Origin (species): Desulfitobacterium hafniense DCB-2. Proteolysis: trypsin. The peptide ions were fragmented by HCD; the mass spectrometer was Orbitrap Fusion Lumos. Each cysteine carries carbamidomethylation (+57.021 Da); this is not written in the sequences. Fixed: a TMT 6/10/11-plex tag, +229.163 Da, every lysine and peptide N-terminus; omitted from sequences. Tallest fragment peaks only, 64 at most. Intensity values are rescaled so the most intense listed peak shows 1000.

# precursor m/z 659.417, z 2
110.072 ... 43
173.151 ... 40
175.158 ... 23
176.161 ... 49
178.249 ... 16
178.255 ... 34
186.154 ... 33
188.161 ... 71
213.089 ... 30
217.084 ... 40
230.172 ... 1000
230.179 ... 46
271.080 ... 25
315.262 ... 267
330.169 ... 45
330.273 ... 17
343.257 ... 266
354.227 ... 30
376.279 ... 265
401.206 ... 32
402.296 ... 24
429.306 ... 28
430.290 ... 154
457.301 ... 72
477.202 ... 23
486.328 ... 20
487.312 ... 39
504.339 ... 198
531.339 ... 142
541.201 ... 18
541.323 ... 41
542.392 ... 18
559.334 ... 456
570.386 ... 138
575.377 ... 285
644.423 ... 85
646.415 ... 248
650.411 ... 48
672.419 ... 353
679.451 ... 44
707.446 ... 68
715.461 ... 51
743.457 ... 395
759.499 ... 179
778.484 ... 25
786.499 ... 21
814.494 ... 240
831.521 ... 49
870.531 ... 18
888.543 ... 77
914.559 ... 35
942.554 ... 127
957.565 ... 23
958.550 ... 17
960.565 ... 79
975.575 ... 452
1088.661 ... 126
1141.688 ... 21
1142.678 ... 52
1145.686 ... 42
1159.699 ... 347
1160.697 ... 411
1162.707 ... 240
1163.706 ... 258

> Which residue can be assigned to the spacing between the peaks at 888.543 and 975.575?
Observed difference: 87.032. Matching residue: serine (S). Residue mass: 87.032.

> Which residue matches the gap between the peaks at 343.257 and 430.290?
Taking the difference yields 87.033, in agreement with serine (S), residue mass 87.032.

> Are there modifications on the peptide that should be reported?
No modifications to list.

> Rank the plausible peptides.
{"ISELAAQK": "99%"}

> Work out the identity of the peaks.
230.172 (tag ion), 559.334 (b3), 975.575 (y7), 743.457 (b5), 672.419 (b4), 575.377 (y3), 315.262 (a1), 343.257 (b1), 376.279 (y1), 646.415 (y4), 814.494 (b6), 504.339 (y2), 759.499 (y5), 430.290 (b2), 531.339 (a3), 942.554 (b7), 644.423 (a4), 888.543 (y6), 715.461 (a5), 650.411 (p-H2O++), 330.169 (int SEL), 541.323 (b3-H2O), 217.084 (int SE), 487.312 (y2-NH3), 914.559 (a7), 401.206 (int SELA), 402.296 (a2), 957.565 (y7-H2O), 786.499 (a6), 486.328 (y2-H2O), 870.531 (y6-H2O), 958.550 (y7-NH3)

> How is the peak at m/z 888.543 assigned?
m/z 888.543 is due to y6, that is, the last 6 residues (ELAAQK), charge 1+.